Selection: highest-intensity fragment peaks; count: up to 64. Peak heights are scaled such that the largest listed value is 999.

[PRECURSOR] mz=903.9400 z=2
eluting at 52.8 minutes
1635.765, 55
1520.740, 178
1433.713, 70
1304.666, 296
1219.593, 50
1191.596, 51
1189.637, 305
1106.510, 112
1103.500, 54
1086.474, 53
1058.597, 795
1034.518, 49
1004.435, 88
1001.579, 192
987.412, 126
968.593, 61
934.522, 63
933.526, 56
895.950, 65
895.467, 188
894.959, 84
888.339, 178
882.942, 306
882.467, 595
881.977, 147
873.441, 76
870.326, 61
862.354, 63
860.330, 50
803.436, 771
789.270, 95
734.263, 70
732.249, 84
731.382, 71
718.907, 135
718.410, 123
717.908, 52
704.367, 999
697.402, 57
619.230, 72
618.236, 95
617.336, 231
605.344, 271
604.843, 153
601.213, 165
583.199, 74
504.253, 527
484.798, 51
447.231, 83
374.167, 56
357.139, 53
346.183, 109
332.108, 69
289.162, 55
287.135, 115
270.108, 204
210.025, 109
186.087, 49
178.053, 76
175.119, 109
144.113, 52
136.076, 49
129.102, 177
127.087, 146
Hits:
#1 [Carbamyl]-KDSEDMGVVVSLGTGNR, 0.90
Formula: C72H123N23O29S; Precursor error: +4.2 ppm; Bonds covered: 15 of 16; Protein match: Double-stranded RNA-specific adenosine deaminase (ADAR, P55265); Protein's organism: Homo sapiens; Neutral mass: 1805.865 Da
Explained peaks:
* 144.113 = a1
* 175.119 = y1
* 270.108 = b2-NH3
* 287.135 = b2
* 289.162 = y2
* 332.108 = int DSE
* 346.183 = y3
* 357.139 = b3-NH3
* 374.167 = b3
* 447.231 = y4
* 504.253 = y5
* 601.213 = b5-NH3
* 617.336 = y6
* 618.236 = b5
* 704.367 = y7
* 732.249 = b6-NH3
* 789.270 = b7-NH3
* 803.436 = y8
* 888.339 = b8-NH3
* 987.412 = b9-NH3
* 1001.579 = y10
* 1004.435 = b9
* 1058.597 = y11
* 1086.474 = b10-NH3
* 1103.500 = b10
* 1189.637 = y12
* 1304.666 = y13
* 1433.713 = y14
* 1520.740 = y15
* 1635.765 = y16

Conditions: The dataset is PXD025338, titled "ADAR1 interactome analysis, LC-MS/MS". Species: Homo sapiens. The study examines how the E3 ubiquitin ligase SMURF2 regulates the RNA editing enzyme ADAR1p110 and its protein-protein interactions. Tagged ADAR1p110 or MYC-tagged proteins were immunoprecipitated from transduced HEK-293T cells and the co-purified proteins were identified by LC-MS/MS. Recorded for this sample: strain: HEK-293T; material: cells. Protease for the digest: trypsin. Peptides were fragmented with HCD and the spectra were recorded on Q Exactive.